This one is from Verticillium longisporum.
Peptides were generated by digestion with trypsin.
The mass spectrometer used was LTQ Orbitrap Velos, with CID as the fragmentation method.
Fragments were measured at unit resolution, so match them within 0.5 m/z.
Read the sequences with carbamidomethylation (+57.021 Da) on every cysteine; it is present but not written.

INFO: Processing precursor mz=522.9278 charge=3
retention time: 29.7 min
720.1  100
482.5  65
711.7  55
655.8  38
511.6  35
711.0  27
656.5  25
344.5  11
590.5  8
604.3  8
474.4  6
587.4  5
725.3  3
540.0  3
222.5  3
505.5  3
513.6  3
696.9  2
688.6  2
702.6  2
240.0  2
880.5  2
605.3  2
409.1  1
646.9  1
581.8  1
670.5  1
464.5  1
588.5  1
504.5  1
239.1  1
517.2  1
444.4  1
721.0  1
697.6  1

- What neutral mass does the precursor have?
  A neutral mass of 1565.762 Da follows from (m/z − 1.00728) × 3.

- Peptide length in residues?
  Length: 12 residues.

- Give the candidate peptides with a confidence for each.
  KQMTDFENELRR
How sure: 99%
Other contenders: nothing close

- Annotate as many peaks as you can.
  y(3)(2+) (222.5), y(5)(2+) (344.5), y(7)(2+) (482.5), y(8)(2+) (540.0), y(9)(2+) (590.5), y(10)(2+) (655.8), y(11)(2+) (720.1), b(5) (604.3), b(11)(2+) (696.9), y(11)-18(2+) (711.0), b(2)-17 (240.0), b(5)-17 (587.4), b(5)-17 isotope (588.5), b(5) isotope (605.3)

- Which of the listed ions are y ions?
  y3, y5, y7, y8, y9, y10 and y11.

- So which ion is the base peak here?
  The signal at m/z 720.1 corresponds to y(11)(2+), namely the last 11 residues (QMTDFENELRR), charge 2+.

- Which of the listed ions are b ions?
  b5 and b11.

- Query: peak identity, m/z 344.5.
  m/z 344.5 is due to y(5)(2+), that is, the last 5 residues (NELRR), charge 2+.